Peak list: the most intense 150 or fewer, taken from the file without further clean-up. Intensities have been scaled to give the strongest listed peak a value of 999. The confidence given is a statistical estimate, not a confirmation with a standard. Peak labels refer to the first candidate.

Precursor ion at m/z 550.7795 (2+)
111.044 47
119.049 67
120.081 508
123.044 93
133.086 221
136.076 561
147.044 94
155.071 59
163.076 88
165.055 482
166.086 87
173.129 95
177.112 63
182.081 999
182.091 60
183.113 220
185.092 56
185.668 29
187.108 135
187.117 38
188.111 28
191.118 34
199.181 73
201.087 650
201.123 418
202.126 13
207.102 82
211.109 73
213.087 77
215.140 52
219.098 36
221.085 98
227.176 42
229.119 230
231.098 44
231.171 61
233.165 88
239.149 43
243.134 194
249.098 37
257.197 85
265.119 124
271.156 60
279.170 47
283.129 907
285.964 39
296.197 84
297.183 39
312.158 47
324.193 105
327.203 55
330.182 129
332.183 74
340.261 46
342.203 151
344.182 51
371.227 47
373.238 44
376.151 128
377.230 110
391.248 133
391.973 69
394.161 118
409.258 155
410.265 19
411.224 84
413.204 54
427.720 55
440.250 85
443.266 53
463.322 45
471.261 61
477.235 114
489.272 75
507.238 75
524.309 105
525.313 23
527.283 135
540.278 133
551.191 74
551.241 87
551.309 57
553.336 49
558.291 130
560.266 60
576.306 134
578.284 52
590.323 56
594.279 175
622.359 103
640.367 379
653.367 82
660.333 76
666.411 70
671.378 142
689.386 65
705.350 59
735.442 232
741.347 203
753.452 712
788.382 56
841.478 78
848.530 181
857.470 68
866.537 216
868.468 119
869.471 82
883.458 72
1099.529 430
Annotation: [(120.081, "imm F"), (136.076, "imm Y"), (182.081, "y1"), (201.123, "a2"), (202.126, "a2 isotope"), (211.109, "b2-H2O"), (229.119, "b2"), (265.119, "y2-H2O"), (283.129, "y2"), (324.193, "b3-H2O"), (342.203, "b3"), (344.182, "int(LET)"), (394.161, "y3-H2O"), (471.261, "b4-H2O"), (477.235, "int(FSLE)"), (489.272, "b4"), (558.291, "b5-H2O"), (576.306, "b5"), (594.279, "y5-H2O"), (671.378, "b6-H2O"), (689.386, "b6"), (741.347, "y6-H2O")]
Ranking:
1) EVIFSLETY (99%)
Calculated monoisotopic mass: 1099.5437 Da
Explained intensity: 37%
Cleavages seen: 7 of 8
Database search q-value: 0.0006
Source protein: Asparagine synthetase [glutamine-hydrolyzing] (ASNS, P08243)
Order taken from the database: E1-V2

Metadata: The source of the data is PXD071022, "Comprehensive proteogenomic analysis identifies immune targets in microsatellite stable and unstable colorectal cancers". The biological material was derived from Homo sapiens. Digestion enzyme: none used. The data come from Orbitrap Ascend.